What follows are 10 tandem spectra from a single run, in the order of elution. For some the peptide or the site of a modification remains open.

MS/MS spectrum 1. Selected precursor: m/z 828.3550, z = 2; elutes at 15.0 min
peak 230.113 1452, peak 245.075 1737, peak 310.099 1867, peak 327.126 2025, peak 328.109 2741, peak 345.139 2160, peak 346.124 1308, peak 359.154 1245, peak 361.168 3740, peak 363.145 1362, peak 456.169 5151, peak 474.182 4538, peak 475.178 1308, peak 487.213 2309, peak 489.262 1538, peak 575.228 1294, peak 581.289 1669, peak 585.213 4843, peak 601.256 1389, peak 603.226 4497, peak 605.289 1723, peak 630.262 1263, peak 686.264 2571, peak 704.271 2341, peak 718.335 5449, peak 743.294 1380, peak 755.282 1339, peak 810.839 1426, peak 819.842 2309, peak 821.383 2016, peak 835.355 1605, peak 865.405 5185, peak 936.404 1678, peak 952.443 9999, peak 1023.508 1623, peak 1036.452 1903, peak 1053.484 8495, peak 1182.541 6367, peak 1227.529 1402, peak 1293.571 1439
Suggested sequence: EDTQETSFNDKQDV
Match confidence: near certain, 99%
Could also be: none in contention
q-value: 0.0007
Protein match: Neutrophilic granule protein (Ngp, O08692)
Order not shown by the fragments: E1-D2, N9-D10, Q12-V14
Interpreted peaks: y3 (361.168); y4 (489.262); y6 (718.335); y7 (865.405); y8 (952.443); y9 (1053.484); y10 (1182.541); b2 (245.075); b3 (346.124); b4 (474.182); b5 (603.226); b6 (704.271); y9-17 (1036.452); y11-17 (1293.571); b3-18 (328.109); b4-18 (456.169); b5-18 (585.213); b6-18 (686.264); a5 (575.228); precursor-17^2 (819.842); internal-TQ (230.113); internal-DTQ (345.139); internal-TQE (359.154); internal-DKQD (487.213)

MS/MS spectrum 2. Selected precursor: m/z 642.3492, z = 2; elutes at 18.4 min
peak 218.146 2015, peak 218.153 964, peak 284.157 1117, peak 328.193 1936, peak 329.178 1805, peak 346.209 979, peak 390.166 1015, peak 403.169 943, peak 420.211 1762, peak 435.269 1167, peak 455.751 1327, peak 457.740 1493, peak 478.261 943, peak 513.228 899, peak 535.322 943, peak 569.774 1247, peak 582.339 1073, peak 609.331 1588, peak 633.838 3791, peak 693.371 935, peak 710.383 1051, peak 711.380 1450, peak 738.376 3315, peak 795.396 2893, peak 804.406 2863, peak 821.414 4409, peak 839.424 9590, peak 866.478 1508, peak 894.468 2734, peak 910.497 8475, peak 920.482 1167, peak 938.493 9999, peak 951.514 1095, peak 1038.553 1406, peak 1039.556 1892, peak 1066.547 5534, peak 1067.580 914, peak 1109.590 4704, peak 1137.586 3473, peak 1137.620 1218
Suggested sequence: LD[Dehydrated]RLEETVQAK
Match confidence: likely, 70%
Could also be: LDRLE[Dehydrated]ETVQAK (long shot, 10%)
Same sequence; the site is what is uncertain.
Protein match: Coronin-1A (Coro1a, O89053)
Interpreted peaks (best match): y2 (218.153); y3 (346.209); y7 (804.406); b5 (609.331); b6 (738.376); b7 (839.424); b7^2 (420.211); b8 (938.493); b9 (1066.547); b10 (1137.586); y3-17 (329.178); b7-18 (821.414); b8-18 (920.482); a6 (710.383); a8 (910.497); a9 (1038.553); a10 (1109.590); precursor-17^2 (633.838)

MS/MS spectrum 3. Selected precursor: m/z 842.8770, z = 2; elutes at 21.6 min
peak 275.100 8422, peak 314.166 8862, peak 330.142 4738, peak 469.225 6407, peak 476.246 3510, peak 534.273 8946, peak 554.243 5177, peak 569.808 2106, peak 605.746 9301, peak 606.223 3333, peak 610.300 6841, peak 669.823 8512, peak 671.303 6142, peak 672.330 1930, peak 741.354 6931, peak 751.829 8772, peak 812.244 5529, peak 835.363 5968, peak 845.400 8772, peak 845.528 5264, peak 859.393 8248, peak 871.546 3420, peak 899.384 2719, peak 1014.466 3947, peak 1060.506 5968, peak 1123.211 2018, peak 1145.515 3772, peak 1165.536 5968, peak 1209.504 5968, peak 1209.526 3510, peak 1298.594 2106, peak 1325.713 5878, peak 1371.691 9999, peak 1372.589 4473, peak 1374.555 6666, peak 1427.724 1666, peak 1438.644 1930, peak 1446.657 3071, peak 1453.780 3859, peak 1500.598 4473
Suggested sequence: AIQYGASAHDW[Oxidation]M[Oxidation]FR
Match confidence: long shot, 30%
Could also be: none in contention
Interpreted peaks: y3 (469.225); y4 (671.303); y10 (1209.504); y11 (1372.589); b4 (476.246); b10 (1014.466); y6-64 (859.393); y10-64 (1145.515); b13-64 (1446.657)

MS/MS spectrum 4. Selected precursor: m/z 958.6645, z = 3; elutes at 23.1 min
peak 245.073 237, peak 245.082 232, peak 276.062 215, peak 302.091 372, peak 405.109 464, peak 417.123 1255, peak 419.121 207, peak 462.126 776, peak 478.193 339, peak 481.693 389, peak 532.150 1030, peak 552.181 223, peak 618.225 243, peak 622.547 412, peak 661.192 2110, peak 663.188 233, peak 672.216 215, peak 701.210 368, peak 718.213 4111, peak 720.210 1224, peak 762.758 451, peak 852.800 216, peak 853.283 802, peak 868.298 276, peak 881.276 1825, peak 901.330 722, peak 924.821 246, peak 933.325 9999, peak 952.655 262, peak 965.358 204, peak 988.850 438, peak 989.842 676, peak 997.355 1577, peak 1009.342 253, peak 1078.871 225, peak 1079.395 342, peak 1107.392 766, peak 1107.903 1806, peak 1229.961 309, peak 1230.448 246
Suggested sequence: C[Pyro-carbamidomethyl]IC[Carbamidomethyl]DEGYQPPM[Oxidation]C[Carbamidomethyl]EDC[Carbamidomethyl]PSC[Carbamidomethyl]GSHC[Carbamidomethyl]R
Match confidence: long shot, 35%
Could also be: none in contention
Interpreted peaks: y10^2 (618.225); y12^2 (762.758); y15^2 (933.325); y16^2 (997.355); y17^2 (1078.871); y18^2 (1107.392); b3 (417.123); b4 (532.150); b5 (661.192); b6 (718.213); b7 (881.276); b8 (1009.342); y15-64^2 (901.330); y15-17^2 (924.821); y16-64^2 (965.358); y16-17^2 (988.850); a7 (853.283); precursor-18^3 (952.655); internal-C[Carbamidomethyl]D (276.062); internal-C[Carbamidomethyl]DE (405.109); internal-C[Carbamidomethyl]DEG (462.126); internal-EGYQ (478.193); y18^2 iso1 (1107.903)

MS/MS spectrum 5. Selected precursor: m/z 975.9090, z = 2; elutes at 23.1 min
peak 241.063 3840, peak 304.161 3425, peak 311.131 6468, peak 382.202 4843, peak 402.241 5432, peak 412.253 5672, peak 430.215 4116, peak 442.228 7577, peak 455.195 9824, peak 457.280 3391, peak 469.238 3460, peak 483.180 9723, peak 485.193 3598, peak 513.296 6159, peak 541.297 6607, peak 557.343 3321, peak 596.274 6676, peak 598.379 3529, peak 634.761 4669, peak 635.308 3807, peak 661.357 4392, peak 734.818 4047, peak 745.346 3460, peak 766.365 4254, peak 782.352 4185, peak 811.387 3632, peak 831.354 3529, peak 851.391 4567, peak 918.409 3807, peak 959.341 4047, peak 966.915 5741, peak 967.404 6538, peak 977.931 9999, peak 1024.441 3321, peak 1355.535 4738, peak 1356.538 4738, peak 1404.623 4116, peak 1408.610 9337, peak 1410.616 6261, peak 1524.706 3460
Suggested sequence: C[Pyro-carbamidomethyl]PEILSDESSSDEDEKK
Match confidence: toss-up, 40%
Could also be: none in contention
Interpreted peaks: y9 (1024.441); y11^2 (634.761); y12 (1355.535); y13^2 (734.818); b2 (241.063); b5 (596.274); y14-18^2 (782.352); precursor-17^2 (967.404); y12 iso1 (1356.538)

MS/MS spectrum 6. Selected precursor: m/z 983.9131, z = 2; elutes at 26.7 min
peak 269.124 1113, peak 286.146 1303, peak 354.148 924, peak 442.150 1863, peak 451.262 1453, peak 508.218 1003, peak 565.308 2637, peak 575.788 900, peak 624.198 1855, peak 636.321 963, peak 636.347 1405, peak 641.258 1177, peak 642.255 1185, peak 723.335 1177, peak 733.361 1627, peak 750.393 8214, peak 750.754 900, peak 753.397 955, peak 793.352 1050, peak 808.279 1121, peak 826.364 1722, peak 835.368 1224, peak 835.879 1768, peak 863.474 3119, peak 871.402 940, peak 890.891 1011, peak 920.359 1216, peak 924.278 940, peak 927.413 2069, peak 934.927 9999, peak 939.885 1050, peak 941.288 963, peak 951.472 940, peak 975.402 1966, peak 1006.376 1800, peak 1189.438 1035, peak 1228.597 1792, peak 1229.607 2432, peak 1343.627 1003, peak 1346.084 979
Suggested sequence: AQS[Phospho]QEDSDYINANYIR
Match confidence: very likely, 95%
Could also be: none in contention
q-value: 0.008
Protein match: Tyrosine-protein phosphatase non-receptor type 7 (Ptpn7, Q8BUM3)
Order not shown by the fragments: A1-E5, S7-D8, Y14-R16
Interpreted peaks: y3 (451.262); y4 (565.308); y5 (636.347); y6 (750.393); y7 (863.474); y10 (1228.597); y11 (1343.627); b5 (624.198); b8 (941.288); y6-17 (733.361); y14-98^2 (835.368); y15-17^2 (939.885); b3-98 (269.124); b6-98 (641.258); b9-98 (1006.376); precursor-98^2 (934.927); precursor-17^2 (975.402); y10 iso1 (1229.607)

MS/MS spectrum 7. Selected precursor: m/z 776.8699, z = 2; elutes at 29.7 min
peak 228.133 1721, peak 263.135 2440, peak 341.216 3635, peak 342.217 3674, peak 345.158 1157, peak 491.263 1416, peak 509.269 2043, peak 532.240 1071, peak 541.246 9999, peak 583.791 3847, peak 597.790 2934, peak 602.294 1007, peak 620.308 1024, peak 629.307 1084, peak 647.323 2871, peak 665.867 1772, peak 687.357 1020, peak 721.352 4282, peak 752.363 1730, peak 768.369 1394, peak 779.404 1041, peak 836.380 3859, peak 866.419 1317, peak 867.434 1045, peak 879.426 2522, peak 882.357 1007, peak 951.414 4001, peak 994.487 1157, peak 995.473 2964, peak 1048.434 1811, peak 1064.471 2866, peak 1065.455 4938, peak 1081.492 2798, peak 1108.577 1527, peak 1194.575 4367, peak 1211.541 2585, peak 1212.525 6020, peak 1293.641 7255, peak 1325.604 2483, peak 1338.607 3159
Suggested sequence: NLLFNDN[Deamidated]TEC[Carbamidomethyl]LAK
Match confidence: near certain, 99%
Could also be: none in contention
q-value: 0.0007
Protein match: Lactotransferrin (Ltf, P08071)
Order not shown by the fragments: N1-L2, C10-K13
Interpreted peaks: y4 (491.263); y5 (620.308); y6 (721.352); y7 (836.380); y8 (951.414); y9 (1065.455); y10 (1212.525); y11 (1325.604); b2 (228.133); b3 (341.216); y5-18 (602.294); y9-17 (1048.434); precursor-17^2 (768.369); internal-C[Carbamidomethyl]LA (345.158)

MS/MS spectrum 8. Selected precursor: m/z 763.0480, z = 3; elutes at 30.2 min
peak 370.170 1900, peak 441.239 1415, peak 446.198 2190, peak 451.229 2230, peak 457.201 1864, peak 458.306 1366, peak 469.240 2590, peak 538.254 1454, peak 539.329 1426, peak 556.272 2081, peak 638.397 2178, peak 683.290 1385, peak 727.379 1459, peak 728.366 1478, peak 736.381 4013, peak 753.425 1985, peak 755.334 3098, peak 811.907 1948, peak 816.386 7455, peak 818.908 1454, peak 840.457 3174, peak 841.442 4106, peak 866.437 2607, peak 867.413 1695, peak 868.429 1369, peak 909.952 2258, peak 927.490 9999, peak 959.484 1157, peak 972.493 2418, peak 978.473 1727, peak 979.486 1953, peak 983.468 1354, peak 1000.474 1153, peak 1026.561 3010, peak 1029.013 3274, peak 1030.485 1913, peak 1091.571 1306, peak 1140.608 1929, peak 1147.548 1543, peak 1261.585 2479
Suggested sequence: GPGSAVSPYPSFNVSSDVAALHK
Match confidence: near certain, 98%
Could also be: none in contention
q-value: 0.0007
Protein match: Annexin A1 (Anxa1, P10107)
Order not shown by the fragments: G1-A5, P8-Y9, P10-S11, A19-K23
Interpreted peaks: y5 (539.329); y6 (638.397); y7 (753.425); y8 (840.457); y9 (927.490); y10 (1026.561); y11 (1140.608); y14^2 (736.381); y16^2 (866.437); y17^2 (909.952); y18^2 (959.484); b5 (370.170); b6 (469.240); b7 (556.272); b9 (816.386); b11 (1000.474); b12 (1147.548); b13 (1261.585); y14-18^2 (727.379); b6-18 (451.229)

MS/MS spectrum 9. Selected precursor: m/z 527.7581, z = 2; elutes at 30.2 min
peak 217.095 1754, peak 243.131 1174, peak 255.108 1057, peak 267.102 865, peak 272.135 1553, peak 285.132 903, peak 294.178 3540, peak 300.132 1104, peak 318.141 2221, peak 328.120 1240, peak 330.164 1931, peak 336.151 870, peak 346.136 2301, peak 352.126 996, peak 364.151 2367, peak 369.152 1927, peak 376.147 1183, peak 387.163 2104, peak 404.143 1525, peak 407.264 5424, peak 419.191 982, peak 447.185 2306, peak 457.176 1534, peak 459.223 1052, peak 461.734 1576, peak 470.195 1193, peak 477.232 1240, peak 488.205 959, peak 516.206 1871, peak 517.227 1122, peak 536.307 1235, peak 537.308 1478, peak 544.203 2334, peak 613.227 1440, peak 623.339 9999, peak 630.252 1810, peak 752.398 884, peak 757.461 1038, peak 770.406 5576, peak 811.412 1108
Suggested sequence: NST[Dehydrated]FSELFK
Match confidence: toss-up, 60%
Could also be: NS[Dehydrated]TFSELFK (long shot, 30%)
Same sequence; the site is what is uncertain.
Interpreted peaks (best match): y2 (294.178); y3 (407.264); y4 (536.307); y5 (623.339); y6 (770.406); y6-18 (752.398); y8-18^2 (461.734); b6-18 (630.252); internal-SEL (330.164); internal-FSE-18 (346.136); internal-FSE (364.151); internal-T[Dehydrated]FSE (447.185); internal-FSEL (477.232)

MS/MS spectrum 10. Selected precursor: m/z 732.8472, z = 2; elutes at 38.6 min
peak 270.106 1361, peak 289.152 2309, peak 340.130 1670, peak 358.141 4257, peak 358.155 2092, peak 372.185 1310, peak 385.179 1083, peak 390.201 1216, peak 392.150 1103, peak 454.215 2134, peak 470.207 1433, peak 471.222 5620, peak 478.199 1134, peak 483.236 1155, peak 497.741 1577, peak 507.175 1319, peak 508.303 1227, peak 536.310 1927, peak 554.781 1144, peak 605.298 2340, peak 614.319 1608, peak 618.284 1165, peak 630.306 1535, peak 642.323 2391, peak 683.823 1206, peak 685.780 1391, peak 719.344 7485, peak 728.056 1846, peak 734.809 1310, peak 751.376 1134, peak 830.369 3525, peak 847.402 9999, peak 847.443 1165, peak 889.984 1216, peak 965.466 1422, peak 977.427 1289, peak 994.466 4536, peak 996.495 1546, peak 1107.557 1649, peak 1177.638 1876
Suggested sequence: C[Pyro-carbamidomethyl]ITLFQNNTTNR
Match confidence: toss-up, 40%
Could also be: none in contention
Interpreted peaks: y5 (605.298); y6 (719.344); y7 (847.402); y8 (994.466); y8^2 (497.741); y9 (1107.557); b3 (358.141); b4 (471.222); b5 (618.284); y7-17 (830.369); y8-17 (977.427); b3-18 (340.130)

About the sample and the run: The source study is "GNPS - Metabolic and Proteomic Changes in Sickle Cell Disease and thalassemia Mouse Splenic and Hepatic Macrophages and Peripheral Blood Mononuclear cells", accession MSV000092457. Sample origin: Mus musculus. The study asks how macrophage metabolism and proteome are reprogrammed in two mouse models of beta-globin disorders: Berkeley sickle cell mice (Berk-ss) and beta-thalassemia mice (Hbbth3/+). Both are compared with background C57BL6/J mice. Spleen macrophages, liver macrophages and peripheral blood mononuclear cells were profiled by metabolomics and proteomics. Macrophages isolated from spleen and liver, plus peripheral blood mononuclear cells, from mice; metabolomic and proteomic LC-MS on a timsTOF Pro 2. Sample conditions: material: spleen macrophages; health: beta-thalassemia; genotype: Hbbth3/+ (heterozygous beta1/beta2 globin deletion). Digestion protease: trypsin. Run on timsTOF Pro 2.